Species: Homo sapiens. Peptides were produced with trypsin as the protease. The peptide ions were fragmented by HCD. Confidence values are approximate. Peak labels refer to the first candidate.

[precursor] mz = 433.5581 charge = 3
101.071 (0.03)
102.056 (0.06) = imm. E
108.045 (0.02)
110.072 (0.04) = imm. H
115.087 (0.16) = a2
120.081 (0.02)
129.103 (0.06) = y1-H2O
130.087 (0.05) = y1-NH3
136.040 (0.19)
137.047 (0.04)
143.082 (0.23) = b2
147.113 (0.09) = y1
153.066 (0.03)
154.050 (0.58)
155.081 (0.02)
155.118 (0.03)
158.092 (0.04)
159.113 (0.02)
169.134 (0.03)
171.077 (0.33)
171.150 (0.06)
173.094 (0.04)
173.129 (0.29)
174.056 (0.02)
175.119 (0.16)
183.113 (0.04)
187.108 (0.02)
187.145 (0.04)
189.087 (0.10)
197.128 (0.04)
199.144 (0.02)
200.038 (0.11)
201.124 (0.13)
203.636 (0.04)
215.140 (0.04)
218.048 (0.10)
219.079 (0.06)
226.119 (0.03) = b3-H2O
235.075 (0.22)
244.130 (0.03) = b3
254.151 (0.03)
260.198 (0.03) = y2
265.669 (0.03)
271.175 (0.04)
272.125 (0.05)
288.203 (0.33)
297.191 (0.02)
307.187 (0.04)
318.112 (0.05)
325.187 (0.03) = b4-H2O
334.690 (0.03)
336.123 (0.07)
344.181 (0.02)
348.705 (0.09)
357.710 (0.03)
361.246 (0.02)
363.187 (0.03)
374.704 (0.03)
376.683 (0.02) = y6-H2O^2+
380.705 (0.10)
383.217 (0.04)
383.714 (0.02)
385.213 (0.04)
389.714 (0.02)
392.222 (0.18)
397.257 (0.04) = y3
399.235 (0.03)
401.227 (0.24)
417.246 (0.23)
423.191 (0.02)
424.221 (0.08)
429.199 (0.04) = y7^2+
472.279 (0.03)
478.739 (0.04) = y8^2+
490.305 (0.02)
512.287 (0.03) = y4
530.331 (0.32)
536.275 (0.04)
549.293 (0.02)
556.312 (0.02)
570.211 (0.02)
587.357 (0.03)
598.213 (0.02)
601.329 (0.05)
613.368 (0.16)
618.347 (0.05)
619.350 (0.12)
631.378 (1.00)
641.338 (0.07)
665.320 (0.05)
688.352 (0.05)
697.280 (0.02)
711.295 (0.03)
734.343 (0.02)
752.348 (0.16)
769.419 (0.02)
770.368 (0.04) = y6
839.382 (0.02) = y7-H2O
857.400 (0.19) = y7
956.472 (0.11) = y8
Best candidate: AATVVSEEDHLK (confidence 99%)
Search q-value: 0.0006
Protein match: Ryanodine receptor 2 (RYR2, Q92736)
Position in protein: 3330-3341
Organism: Homo sapiens
Precursor neutral mass: 1297.652 Da
Order not shown by the fragments: none